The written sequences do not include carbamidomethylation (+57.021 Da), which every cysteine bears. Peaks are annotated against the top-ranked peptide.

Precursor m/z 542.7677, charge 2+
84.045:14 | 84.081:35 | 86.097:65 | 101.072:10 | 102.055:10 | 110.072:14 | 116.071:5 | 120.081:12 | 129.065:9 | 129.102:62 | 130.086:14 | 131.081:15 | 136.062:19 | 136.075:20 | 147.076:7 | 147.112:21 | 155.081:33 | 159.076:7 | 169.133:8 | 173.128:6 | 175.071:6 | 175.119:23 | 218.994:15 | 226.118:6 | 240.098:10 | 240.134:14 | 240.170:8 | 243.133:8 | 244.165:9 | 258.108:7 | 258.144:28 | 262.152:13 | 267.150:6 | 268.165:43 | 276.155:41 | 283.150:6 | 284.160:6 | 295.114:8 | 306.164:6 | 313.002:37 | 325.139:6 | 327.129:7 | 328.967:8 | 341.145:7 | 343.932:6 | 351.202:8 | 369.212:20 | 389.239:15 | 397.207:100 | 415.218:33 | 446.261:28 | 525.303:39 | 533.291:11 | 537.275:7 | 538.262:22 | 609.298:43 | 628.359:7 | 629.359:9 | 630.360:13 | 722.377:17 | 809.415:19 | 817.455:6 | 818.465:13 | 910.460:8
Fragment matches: 175.119: y1 +R, 262.152: y2 +S, 538.262: y4 +FE, 609.298: y5 +A, 722.377: y6 +L, 809.415: y7 +S, 910.460: y8 +T, 175.071: b2 +SS, 258.108: b3-H2O, 147.076: a2, 84.045: immonium E-H2O, 86.097: immonium L/I, 102.055: immonium E, 120.081: immonium F
Best candidate: SSTSLAFESR
Posterior probability: 99%
Chemical formula: C45H73N13O18
Monoisotopic mass: 1083.5197 Da
Intensity explained: 23%
Bond coverage: 7 of 9
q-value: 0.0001
Observed mass: 1083.521 Da

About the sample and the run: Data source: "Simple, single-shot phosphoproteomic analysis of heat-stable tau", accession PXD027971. The study's record names Macaca mulatta and Rattus norvegicus. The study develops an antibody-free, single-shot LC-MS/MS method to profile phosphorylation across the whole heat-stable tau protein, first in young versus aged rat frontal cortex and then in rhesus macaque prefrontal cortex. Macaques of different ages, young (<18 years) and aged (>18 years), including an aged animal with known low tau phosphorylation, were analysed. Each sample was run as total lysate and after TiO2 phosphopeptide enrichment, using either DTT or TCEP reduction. Conditions of this sample: material: dorsolateral prefrontal cortex; time: 15.5 years of age; age group: young; extract: heat-stable fraction, total lysate (unenriched). Cleavage enzyme: trypsin. Acquisition instrument: Q Exactive.